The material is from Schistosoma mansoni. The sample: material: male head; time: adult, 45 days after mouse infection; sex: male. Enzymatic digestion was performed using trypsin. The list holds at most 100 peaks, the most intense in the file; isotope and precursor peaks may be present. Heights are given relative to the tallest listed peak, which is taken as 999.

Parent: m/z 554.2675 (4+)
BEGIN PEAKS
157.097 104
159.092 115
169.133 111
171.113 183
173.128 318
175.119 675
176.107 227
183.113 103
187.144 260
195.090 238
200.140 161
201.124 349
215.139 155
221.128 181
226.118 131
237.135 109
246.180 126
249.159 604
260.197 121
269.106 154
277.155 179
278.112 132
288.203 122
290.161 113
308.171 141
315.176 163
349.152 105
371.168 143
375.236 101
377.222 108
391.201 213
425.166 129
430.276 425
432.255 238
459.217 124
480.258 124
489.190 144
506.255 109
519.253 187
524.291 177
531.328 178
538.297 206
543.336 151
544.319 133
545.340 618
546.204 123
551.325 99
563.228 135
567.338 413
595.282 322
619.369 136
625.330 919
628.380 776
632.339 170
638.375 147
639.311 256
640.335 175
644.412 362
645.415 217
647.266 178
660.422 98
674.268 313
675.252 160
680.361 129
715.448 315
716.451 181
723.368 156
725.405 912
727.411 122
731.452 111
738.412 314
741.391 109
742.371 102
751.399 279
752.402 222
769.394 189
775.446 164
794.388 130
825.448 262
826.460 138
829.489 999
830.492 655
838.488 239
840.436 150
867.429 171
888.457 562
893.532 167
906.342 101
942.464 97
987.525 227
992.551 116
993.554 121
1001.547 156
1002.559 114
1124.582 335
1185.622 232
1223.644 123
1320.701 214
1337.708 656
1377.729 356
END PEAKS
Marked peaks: 175.12 y1; 751.40 y7-H2O; 1185.62 y11; 752.40 y7-H2O+i; 391.20 y3; 769.39 y7; 519.25 y5; 647.27 a5; 632.34 y6; 675.25 b5; 840.44 y8
Hits: {"FM(ox)ENHIPGSPFTAHIAGESR": "good, 90%"}
Mods: oxidation on M2
Formula: C97H144N28O30S
Theoretical neutral mass: 2213.0324 Da
Mass error: +3.8 ppm
Intensity explained: 11%
Bond coverage: 8 of 19
Order not fixed by the main ion series: F1-H5, I6-S9, P10-T12, A16-G17, E18-S19
Apparently also in the isolation window: HGITADKIETM(ox)YLSAHAAIR (4+), giving 195.09 b2; 288.20 y2; 308.17 b3; 430.28 y4; 480.26 b5; 567.34 y5; 595.28 b6; 638.38 y6; 725.41 y7; 838.49 y8